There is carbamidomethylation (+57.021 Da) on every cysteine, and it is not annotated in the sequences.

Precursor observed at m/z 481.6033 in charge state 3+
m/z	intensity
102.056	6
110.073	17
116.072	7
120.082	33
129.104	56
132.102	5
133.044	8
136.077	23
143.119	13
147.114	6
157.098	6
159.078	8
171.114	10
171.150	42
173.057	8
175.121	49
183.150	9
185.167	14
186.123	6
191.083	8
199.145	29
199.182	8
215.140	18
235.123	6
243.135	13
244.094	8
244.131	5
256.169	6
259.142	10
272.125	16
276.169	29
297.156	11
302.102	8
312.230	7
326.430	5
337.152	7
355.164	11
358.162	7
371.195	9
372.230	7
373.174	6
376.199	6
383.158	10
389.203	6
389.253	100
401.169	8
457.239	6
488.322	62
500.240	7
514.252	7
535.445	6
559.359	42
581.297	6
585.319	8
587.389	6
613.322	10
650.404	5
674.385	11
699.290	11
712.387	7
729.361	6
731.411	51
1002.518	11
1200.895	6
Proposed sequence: VVIEDGVGDAVLTR
ID confidence: high
Next best: none in contention
Modifications: none
Formula: C62H107N17O22
Calculated mass: 1441.7777 Da
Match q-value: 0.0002
Protein match: Complement C3 (C3, P01027)
Protein positions: 292-305
Species: Mus musculus
Order not shown by the fragments: D5-G6
Ion assignments:
102.056	immonium E
129.104	int(GV-CO)
143.119	int(AV-CO)
157.098	int(GV)
171.114	int(AV)
171.150	a2
173.057	int(DG)
175.121	y1
186.123	y3-H2O++
199.145	b2
215.140	int(LT)
243.135	int(IE)
244.094	int(GDA)
259.142	y2-NH3
272.125	int(DGV)
276.169	y2
302.102	int(EDG)
312.230	b3
358.162	int(IED)
372.230	y3-NH3
389.253	y3
401.169	int(EDGV)
488.322	y4
559.359	y5
613.322	b6
674.385	y6
712.387	b7
731.411	y7
1002.518	y10

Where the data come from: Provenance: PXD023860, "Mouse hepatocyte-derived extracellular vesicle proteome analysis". Source organism: Mus musculus. Sample details: strain: AML12; material: extracellular vesicles from hepatocyte conditioned medium; genotype: wild type; medium: serum-free medium; time: 48 h conditioning; extract: ultracentrifugation EV pellet. Digestion of the proteins employed trypsin. Run on Q Exactive.